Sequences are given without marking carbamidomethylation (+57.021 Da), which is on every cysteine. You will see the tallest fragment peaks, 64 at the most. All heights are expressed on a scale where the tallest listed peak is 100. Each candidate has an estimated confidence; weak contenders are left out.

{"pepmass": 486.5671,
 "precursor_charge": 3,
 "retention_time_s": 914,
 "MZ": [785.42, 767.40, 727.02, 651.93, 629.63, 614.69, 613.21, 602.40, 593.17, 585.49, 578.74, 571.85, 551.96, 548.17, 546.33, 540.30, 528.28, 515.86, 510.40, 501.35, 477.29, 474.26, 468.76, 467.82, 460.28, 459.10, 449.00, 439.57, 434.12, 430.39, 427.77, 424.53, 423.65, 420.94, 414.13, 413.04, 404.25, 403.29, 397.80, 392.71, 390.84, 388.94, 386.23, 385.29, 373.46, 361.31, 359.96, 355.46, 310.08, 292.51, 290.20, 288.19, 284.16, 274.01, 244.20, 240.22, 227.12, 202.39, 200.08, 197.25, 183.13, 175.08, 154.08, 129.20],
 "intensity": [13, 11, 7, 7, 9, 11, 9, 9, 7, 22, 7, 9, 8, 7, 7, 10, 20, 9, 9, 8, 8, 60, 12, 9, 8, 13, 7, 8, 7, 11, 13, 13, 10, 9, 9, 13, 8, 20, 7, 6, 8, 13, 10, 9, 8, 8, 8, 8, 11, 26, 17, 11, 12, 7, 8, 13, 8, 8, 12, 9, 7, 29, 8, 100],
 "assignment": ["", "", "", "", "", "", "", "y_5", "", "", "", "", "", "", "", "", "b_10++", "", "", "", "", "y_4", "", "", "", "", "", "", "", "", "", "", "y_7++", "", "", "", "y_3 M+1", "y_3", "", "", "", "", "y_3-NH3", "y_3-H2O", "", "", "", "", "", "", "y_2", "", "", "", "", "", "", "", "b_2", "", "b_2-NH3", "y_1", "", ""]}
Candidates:
- AKPADEDEQAIDR (prob. 99%)
Precursor error: +0.0 ppm; Explained intensity: 26%; Bond coverage: 7 of 12; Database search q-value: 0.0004; Protein: Uncharacterized protein (KEC54_23535, A0A1P8QP89); Species: Methylorubrum extorquens; Order not shown by the fragments: A1-K2, P3-E6, D7-E8

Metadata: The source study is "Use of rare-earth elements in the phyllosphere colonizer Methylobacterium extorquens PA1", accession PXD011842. The sample was obtained from Methylorubrum extorquens PA1. Sample conditions: strain: PA1; material: bacterial cells; setting: in planta (Arabidopsis thaliana phyllosphere). Proteins were digested with trypsin. Measured on Orbitrap Fusion (HCD). Fragment tolerance: 0.5 m/z.